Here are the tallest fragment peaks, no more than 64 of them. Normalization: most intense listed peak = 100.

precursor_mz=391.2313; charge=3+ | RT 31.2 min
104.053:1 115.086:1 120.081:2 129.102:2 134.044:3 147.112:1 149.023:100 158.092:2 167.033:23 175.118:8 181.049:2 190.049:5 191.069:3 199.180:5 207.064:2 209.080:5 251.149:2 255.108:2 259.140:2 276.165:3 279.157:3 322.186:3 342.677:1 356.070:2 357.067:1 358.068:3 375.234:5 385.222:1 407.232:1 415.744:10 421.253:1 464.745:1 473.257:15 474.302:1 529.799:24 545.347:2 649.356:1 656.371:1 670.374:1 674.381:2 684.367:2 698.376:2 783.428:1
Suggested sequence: LLDREAVVTR
Match confidence: 0.99
PTMs: none
Formula: C50H90N16O16
Theoretical neutral mass: 1170.6721 Da
Mass error: -0.0 ppm
Share of listed intensity explained: 33%
Bond coverage: 8 of 9
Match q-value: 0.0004
Neutral mass: 1170.672 Da
Residues the ladder does not order: E5-A6
Peaks accounted for: 158.092 y(1)-NH3+, 175.118 y(1)+, 199.180 a(2)+, 259.140 y(2)-NH3+, 276.165 y(2)+, 375.234 y(3)+, 385.222 precursor-H2O+++, 407.232 y(7)-NH3++, 415.744 y(7)++, 464.745 y(8)-NH3++, 473.257 y(8)++, 474.302 y(4)+, 529.799 y(9)++, 656.371 y(6)-H2O+, 674.381 y(6)+, 698.376 b(6)+

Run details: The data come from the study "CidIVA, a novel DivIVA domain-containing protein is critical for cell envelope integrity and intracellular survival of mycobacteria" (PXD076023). Experimental condition: organism: Mycobacterium smegmatis; material: cell lysate immunoprecipitate; treatment: anti-FLAG pull-down; time: 12 h growth. Enzyme used for proteolysis: trypsin. The instrument was orbitrap, and the fragmentation method was HCD.